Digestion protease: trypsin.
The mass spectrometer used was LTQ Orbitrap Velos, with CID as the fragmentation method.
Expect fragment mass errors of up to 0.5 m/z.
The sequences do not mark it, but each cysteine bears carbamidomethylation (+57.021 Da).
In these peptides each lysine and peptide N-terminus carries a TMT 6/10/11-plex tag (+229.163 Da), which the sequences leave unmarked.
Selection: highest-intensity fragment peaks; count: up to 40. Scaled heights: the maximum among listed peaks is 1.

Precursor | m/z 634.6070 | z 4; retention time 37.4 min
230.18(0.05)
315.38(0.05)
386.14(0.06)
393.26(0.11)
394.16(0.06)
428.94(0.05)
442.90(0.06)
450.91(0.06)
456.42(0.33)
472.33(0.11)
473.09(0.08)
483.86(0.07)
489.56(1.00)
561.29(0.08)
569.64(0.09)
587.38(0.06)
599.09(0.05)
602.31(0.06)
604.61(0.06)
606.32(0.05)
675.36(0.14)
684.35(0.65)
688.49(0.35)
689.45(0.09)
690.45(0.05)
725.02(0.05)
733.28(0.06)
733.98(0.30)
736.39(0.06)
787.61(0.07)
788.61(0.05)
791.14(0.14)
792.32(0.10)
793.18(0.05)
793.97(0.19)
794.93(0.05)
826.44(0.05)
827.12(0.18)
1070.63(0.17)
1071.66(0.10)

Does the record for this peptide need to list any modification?
Nope.

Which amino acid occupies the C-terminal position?
Arginine, written R.

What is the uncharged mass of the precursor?
With 1.00728 as the proton mass, (m/z − 1.00728) × 4 = 2534.399 Da.

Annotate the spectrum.
472.33 y(6)(2+) | 684.35 y(10)(2+) | 456.42 y(10)(3+) | 733.28 y(11)(2+) +V | 489.56 y(11)(3+) | 791.14 y(12)(2+) +D | 826.44 y(13)(2+) +A | 386.14 b(2) +VG | 393.26 b(7)(2+) | 1070.63 b(10) +VAD | 675.36 y(10)-NH3(2+) or y(10)-H2O(2+) | 688.49 b(6) or y(18)(3+) | 1071.66 b(10)+i

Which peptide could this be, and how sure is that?
  VGSTGGPVADVPNPDKTPGRR (secure, 99%)

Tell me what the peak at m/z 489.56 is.
Peak m/z 489.56 -> y(11)(3+): the last 11 residues (VPNPDKTPGRR), charge 3+.

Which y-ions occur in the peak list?
y6, y10, y11, y12 and y13.